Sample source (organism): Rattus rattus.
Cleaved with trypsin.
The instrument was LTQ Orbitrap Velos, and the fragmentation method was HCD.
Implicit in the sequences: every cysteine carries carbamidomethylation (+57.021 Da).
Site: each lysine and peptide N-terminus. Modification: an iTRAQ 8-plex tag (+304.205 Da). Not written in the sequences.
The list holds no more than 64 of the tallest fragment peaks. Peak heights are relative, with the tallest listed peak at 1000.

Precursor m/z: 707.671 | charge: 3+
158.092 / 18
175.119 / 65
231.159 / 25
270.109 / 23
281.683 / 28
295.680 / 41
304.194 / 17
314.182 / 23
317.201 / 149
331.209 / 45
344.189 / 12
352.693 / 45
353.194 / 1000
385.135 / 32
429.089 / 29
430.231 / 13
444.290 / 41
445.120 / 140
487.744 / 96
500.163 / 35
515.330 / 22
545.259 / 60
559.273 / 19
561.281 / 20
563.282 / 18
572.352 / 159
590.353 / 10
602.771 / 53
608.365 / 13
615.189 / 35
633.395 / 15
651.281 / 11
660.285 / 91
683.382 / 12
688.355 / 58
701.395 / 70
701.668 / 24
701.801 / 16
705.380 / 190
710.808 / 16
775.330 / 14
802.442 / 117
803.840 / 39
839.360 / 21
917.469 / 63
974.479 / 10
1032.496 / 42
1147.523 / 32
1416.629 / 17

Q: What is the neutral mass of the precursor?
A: From (m/z − 1.00728) × 3 we get 2119.991 Da.

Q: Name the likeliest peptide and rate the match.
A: REDPGDDDDTEGAIGVR - high, 99%

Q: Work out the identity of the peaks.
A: 158.092 y1-NH3 | 175.119 y1 | 231.159 b1++ | 270.109 internal DPG | 295.680 b2++ | 314.182 y3-NH3 | 331.209 y3 | 344.189 b3-H2O++ | 353.194 b3++ | 385.135 internal DPGD | 430.231 b5++ | 444.290 y4 | 487.744 b6++ | 500.163 internal PGDDD | 515.330 y5 | 545.259 b7++ | 572.352 y6 | 590.353 b2 | 602.771 b8++ | 615.189 internal PGDDDD | 651.281 b9-H2O++ | 660.285 b9++ | 683.382 y7-H2O | 688.355 b3-NH3 | 701.395 y7 | 701.668 precursor-H2O+++ | 701.801 b10-H2O++ | 705.380 b3 | 710.808 b10++ | 775.330 b11++ | 802.442 b4 | 803.840 b12++ | 839.360 b13++ | 917.469 y9 | 974.479 b6 | 1032.496 y10 | 1147.523 y11 | 1416.629 y14

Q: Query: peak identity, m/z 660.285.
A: The identity of the m/z 660.285 peak is b9++: the first 9 residues (REDPGDDDD), charge 2+.

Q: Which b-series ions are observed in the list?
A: b1, b2, b3, b4, b5, b6, b7, b8, b9, b10, b11, b12 and b13.

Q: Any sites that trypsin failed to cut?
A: Yes, 1: after R1.